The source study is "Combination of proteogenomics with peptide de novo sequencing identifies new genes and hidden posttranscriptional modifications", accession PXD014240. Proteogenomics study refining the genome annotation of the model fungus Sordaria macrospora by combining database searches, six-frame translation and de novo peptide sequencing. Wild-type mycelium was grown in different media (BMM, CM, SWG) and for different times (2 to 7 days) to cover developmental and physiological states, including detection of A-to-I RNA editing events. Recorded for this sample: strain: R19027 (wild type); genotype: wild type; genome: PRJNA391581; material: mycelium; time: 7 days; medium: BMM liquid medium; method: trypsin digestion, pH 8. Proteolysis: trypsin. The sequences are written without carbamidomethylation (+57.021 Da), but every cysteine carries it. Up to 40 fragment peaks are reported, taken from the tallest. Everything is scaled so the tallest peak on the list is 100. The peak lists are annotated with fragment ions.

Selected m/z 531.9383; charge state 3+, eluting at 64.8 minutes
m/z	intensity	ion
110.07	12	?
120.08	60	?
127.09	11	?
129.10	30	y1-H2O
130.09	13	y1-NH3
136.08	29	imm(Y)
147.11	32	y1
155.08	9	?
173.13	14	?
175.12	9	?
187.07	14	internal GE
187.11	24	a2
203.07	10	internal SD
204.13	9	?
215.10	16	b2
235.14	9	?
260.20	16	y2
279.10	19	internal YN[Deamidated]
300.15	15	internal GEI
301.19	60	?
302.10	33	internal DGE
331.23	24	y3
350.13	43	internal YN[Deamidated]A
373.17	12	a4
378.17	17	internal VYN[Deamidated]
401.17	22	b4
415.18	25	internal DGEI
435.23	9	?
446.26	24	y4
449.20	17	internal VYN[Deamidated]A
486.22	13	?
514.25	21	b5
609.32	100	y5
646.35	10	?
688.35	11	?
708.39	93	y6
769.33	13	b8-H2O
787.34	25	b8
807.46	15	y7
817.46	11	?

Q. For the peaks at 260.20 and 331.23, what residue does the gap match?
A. For a gap of 71.03, the match is alanine (A), with residue mass 71.04.

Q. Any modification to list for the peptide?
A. Yes. What should be reported: deamidation on N12.

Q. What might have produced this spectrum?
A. VDGEIASDVVYN[Deamidated]AIK - firm, 99%

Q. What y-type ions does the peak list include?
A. y1, y2, y3, y4, y5, y6 and y7.

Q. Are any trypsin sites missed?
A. Zero missed sites.

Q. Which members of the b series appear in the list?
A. b2, b4, b5 and b8.

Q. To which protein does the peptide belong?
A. NADP-dependent oxidoreductase domain-containing protein (SMACR_04649, A0A8S8ZGR5), residues 134 to 148.